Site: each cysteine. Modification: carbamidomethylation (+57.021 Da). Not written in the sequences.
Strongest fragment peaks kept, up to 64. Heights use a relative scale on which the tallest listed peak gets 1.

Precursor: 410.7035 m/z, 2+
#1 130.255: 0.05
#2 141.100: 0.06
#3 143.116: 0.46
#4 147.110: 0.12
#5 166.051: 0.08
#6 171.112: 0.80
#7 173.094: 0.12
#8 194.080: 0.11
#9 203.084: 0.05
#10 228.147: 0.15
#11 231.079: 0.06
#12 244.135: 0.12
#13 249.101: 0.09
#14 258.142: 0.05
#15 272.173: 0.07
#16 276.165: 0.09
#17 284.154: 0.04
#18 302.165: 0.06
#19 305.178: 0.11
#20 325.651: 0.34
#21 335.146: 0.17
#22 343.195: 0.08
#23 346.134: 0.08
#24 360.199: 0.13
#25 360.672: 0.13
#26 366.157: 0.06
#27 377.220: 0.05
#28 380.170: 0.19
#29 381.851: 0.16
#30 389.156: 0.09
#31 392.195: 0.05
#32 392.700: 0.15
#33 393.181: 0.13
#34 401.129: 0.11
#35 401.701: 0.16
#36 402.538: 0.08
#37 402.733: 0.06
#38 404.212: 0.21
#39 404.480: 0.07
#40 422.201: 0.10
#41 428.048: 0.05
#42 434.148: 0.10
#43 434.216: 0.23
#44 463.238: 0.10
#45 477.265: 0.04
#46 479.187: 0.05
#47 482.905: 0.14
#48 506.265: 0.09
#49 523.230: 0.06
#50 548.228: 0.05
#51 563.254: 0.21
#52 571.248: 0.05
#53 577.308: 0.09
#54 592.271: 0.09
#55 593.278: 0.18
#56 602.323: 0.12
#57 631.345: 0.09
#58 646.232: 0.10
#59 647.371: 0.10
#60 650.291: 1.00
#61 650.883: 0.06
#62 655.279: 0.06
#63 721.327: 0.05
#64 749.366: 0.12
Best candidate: AVSEVCR (confidence 95%)
Modifications: only the fixed ones
Chemical formula: C32H57N11O12S
Monoisotopic mass: 819.3909 Da
Explained intensity: 41%
Cleavages seen: 5 of 6
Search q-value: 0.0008
Protein: RNA-binding protein RO60 (RO60, P10155)
Protein's organism: Homo sapiens
Observed mass: 819.392 Da
Residues the ladder does not order: C6-R7
Peak labels: y5+ = 650.291 | b2+ = 171.112 | a2+ = 143.116 | y5++ = 325.651 | y3+ = 434.216 | y4+ = 563.254 | y2+ = 335.146 | precursor-H2O++ = 401.701 | y6+ = 749.366 | b3+ = 258.142

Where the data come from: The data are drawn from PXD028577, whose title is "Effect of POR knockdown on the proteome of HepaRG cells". The sample under study is from Homo sapiens. Digested with trypsin. Tandem mass spectra were obtained on 6550 iFunnel Q-TOF LC/MS.